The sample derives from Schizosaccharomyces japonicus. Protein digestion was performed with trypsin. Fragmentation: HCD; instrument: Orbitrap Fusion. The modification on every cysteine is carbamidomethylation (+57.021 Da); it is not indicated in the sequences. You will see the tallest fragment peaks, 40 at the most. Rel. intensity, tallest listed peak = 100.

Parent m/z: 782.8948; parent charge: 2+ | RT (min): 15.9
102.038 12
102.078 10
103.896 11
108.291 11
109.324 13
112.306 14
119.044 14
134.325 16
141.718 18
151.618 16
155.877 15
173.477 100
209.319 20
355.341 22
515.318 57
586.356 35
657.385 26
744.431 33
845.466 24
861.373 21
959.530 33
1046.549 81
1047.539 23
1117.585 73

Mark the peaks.
515.318 (y5) | 586.356 (y6 +A) | 657.385 (y7 +A) | 744.431 (y8 +S) | 845.466 (y9 +T) | 959.530 (y10 +N) | 1046.549 (y11 +S) | 1117.585 (y12 +A)

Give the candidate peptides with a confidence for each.
STSTAASNTSAAPTAVK
Posterior probability: 0.99

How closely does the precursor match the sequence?
Error in ppm: +0.6 (calculated m/z 782.8943).

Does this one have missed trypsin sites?
Missed sites: 0.

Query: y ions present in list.
y5, y6, y7, y8, y9, y10, y11 and y12.

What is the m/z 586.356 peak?
For m/z 586.356, the assignment is y6: the last 6 residues (APTAVK), charge 1+.